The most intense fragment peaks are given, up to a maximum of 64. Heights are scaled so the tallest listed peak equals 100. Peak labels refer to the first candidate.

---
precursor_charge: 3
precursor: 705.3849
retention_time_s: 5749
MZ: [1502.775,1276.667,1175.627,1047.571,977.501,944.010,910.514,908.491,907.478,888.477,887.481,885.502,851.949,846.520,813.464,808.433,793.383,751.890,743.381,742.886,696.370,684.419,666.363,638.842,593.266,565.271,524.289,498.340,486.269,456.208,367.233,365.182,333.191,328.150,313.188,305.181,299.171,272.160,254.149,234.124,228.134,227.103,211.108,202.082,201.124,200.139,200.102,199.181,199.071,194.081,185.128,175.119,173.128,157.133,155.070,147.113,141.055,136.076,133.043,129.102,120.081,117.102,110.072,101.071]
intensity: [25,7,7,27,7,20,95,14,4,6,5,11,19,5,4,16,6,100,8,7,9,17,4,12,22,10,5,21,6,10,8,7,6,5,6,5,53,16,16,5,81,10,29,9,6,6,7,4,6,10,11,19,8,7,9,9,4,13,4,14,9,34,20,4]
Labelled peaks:
- 101.071: immonium Q
- 110.072: immonium H
- 157.133: internal AL-28
- 173.128: internal LS-28
- 175.119: y1
- 185.128: internal AL
- 200.102: internal QA
- 200.139: a2
- 201.124: internal LS
- 211.108: b2-17
- 227.103: internal PE
- 228.134: b2
- 254.149: internal ALS-18
- 272.160: internal ALS
- 299.171: b3
- 313.188: internal QAL
- 328.150: internal PET
- 456.208: internal PETQ
- 498.340: y4
- 524.289: y8^2
- 593.266: internal PETQH
- 638.842: y10^2
- 684.419: y5
- 742.886: y12-18^2
- 743.381: y12-17^2
- 751.890: y12^2
- 808.433: y13^2
- 813.464: y6
- 851.949: y14^2
- 908.491: y15^2
- 910.514: y7
- 944.010: y16^2
- 1047.571: y8
- 1175.627: y9
- 1276.667: y10
- 1502.775: y12
Likeliest peptide: VQALSLPETQHPEWPLLR
Assignment confidence: 99%
PTMs: none
Molecular formula: C97H152N26O27
Monoisotopic mass: 2113.1320 Da
Bond coverage: 13 of 17

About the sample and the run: Taxonomy: Homo sapiens. Experimental condition: material: ejaculated spermatozoa. The enzyme used for digestion was trypsin. Fragmentation by HCD.